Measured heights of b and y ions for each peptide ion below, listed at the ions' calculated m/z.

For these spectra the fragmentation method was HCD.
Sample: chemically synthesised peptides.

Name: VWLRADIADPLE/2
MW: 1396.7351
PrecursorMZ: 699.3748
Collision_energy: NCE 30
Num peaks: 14
148.06 15 y1
261.14 11 y2
286.15 4 b2
358.20 44 y3
427.75 2 b7++
473.22 5 y4
520.78 14 b9++
569.31 6 b10++
741.40 10 b6
854.49 9 b7
925.53 15 b8
1040.55 100 b9
1112.59 4 y10
1137.61 3 b10

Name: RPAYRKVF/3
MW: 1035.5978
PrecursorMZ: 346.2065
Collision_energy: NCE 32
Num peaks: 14
166.09 56 y1
254.16 13 b2
322.68 37 b5++
325.20 27 b3
356.71 3 y5++
386.73 100 b6++
393.25 5 y3
436.27 6 b7++
440.76 3 y7++
488.26 18 b4
549.35 4 y4
712.41 8 y5
783.45 8 y6
880.50 7 y7

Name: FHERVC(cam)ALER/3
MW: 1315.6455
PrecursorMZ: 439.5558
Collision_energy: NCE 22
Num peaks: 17
175.12 11 y1
285.13 28 b2
285.64 2 b4++
304.16 2 y2
335.18 2 b5++
414.18 1 b3
415.19 4 b6++
417.25 2 y3
450.71 3 b7++
452.25 7 y7++
488.28 5 y4
507.25 4 b8++
516.77 100 y8++
571.77 9 b9++
585.30 25 y9++
648.31 3 y5
747.38 1 y6

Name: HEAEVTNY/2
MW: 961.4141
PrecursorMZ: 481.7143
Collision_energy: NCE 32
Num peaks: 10
182.08 41 y1
234.10 1 b4++
267.11 49 b2
296.12 8 y2
338.15 19 b3
391.18 1 b7++
467.19 100 b4
566.26 55 b5
667.30 9 b6
781.35 6 b7

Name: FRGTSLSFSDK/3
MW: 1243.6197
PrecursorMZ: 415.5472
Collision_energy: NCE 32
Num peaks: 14
147.11 37 y1
248.62 4 y4++
262.14 37 y2
292.14 3 y5++
304.18 9 b2
349.17 95 y3
361.20 4 b3
462.25 12 b4
496.24 50 y4
549.28 100 b5
583.27 94 y5
662.36 25 b6
696.36 4 y6
749.39 6 b7